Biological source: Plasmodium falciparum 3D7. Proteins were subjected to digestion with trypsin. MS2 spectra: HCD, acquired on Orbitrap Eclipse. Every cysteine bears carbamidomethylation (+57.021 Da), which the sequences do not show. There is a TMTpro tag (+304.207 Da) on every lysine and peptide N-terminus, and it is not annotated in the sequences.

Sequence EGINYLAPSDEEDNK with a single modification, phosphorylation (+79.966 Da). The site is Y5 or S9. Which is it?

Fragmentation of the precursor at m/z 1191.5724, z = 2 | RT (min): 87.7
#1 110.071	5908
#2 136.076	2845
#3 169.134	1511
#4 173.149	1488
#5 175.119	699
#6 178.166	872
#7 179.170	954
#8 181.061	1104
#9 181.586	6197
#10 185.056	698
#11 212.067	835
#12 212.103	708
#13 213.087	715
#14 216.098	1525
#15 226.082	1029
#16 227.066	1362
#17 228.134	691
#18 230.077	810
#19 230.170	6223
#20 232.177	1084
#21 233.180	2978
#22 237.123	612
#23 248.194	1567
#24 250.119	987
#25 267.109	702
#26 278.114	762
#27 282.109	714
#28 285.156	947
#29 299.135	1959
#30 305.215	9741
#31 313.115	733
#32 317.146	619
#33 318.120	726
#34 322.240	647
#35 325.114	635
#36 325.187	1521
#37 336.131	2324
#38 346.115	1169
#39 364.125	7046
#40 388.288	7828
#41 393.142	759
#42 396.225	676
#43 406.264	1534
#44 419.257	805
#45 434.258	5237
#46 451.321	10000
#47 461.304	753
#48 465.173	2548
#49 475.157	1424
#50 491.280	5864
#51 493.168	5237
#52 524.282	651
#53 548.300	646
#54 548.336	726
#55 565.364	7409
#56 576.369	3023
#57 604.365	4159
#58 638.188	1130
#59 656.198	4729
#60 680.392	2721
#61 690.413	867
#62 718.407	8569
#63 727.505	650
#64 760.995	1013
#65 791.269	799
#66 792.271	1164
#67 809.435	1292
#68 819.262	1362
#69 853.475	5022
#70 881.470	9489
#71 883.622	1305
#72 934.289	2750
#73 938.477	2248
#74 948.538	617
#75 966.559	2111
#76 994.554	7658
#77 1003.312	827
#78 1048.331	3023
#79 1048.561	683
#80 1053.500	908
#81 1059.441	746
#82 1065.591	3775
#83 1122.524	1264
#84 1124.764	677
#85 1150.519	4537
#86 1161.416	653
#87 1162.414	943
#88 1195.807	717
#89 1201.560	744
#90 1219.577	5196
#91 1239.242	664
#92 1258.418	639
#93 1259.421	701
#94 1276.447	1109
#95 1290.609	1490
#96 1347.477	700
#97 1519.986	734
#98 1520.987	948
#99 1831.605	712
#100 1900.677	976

The modification is placed on S9, which gives EGINYLAPS[+79.9663]DEEDNK. S9 fits b_5+ at 881.470, b_6+ at 994.554 and b_7+ at 1065.591; the alternative, Y5, fails to.

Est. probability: 0.99
Labelled peaks:
451.321 → y_1+
565.364 → y_2+
680.392 → y_3+
809.435 → y_4+
938.477 → y_5+
1053.500 → y_6+
434.258 → b_1+
491.280 → b_2+
604.365 → b_3+
718.407 → b_4+
881.470 → b_5+
994.554 → b_6+
1065.591 → b_7+
548.336 → y_2-NH3+
1122.524 → y_7-H3PO4+
1219.577 → y_8-H3PO4+
1290.609 → y_9-H3PO4+
1048.561 → b_7-NH3+
406.264 → a_1+
576.369 → a_3+
690.413 → a_4+
853.475 → a_5+
966.559 → a_6+
285.156 → int GIN
136.076 → Imm-Y
305.215 → intact tag